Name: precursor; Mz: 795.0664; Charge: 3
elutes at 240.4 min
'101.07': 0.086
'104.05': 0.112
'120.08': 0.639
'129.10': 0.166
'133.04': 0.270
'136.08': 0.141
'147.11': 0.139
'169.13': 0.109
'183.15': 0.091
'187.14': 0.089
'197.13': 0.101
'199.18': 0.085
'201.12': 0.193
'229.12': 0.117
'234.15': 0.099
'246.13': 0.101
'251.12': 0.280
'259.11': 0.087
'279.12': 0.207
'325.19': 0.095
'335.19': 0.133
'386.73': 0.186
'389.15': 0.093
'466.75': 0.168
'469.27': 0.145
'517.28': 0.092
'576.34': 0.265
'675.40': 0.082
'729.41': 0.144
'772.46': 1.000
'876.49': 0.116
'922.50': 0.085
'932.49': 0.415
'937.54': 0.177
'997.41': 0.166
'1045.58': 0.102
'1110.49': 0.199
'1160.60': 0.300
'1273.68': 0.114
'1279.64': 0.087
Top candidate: MFMSELSGNIIDIC(cam)PVGALTSK (confidence 0.99)
Calculated monoisotopic mass: 2382.1633 Da
Intensity explained: 79%
Cleavages seen: 12 of 21
From protein: NADH-ubiquinone oxidoreductase 75 kDa subunit, mitochondrial (NDUFS1, P28331)
Location: 213-234
Species: Homo sapiens
Fragment assignments:
imm. M 104.05
imm. F 120.08
y1-H2O 129.10
imm. C(cam) 133.04
y1 147.11
internal-PV-CO 169.13
internal-PV 197.13
internal-LS 201.12
internal-ID 229.12
y2 234.15
a2 251.12
b2 279.12
internal-PVGA 325.19
y3 335.19
y8++ 386.73
internal-DIC(cam) 389.15
y9++ 466.75
y6 576.34
y7 675.40
y8 772.46
y9 932.49
b9 997.41
y10 1045.58
b10 1110.49
y11 1160.60
y12 1273.68

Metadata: The material is from Homo sapiens. Sample conditions: material: cell line; strain: IGROV1. Cleaved with trypsin. The method of fragmentation was HCD.